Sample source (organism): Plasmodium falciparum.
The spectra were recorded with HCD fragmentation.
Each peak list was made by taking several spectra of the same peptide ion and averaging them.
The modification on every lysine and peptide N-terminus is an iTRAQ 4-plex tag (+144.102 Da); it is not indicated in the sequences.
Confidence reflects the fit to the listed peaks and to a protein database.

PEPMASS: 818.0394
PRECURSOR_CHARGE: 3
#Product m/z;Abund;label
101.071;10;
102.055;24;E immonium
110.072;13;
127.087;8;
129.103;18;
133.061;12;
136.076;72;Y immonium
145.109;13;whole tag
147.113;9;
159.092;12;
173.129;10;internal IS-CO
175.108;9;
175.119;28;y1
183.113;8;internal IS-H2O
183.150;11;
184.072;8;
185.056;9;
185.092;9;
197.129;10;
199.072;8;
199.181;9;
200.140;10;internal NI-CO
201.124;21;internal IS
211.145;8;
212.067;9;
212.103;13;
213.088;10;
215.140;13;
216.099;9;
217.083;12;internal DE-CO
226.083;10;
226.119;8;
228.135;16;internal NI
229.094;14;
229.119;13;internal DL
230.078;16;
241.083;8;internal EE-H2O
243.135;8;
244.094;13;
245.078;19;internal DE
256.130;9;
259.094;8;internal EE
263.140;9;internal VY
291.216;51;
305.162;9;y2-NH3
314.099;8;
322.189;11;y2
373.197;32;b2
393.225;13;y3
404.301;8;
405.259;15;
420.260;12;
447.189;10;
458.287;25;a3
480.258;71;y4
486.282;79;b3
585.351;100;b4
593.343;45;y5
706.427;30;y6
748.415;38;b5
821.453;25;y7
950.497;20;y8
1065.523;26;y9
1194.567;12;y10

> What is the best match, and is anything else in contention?
NNIVYVS[Phospho]DEEDEDLISAFR
Estimated probability: 0.98

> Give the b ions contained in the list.
b2, b3, b4 and b5.

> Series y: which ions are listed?
y1, y2, y3, y4, y5, y6, y7, y8, y9 and y10.